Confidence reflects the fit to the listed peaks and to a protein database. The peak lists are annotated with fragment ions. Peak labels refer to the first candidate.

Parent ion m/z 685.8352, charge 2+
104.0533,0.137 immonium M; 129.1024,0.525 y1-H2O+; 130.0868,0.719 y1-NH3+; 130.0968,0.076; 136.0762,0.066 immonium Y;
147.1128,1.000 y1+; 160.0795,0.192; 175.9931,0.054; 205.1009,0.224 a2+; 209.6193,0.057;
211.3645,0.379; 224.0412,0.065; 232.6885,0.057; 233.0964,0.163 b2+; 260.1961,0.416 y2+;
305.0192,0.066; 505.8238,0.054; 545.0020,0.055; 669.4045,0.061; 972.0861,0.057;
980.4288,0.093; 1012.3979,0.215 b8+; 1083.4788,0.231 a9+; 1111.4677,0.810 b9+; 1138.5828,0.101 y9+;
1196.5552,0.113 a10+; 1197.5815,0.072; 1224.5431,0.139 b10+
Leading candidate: MTTEDRDYVIK (prob. 90%)
Monoisotopic mass: 1369.6548 Da
Bond coverage: 4 of 10
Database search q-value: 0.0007
Source protein: Aerobic glycerol-3-phosphate dehydrogenase (glpD, P18158)
Organism: Bacillus subtilis
Precursor neutral mass: 1369.656 Da
Order not shown by the fragments: M1-T2, T3-Y8

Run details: The biological source of the sample is Bacillus subtilis subsp. subtilis str. 168. The study maps protein–protein interactions in Bacillus subtilis by combining in-cell crosslinking MS, co-fractionation MS and AlphaFold-Multimer structure prediction. In this co-fractionation dataset, lysates of cells crosslinked in vivo with DSSO and of untreated cells (three replicates each) were separated by size exclusion chromatography and fractions analysed by label-free LC-MS/MS to compare co-elution profiles. The proteins were cleaved with trypsin. Tandem mass spectra were obtained on Q Exactive.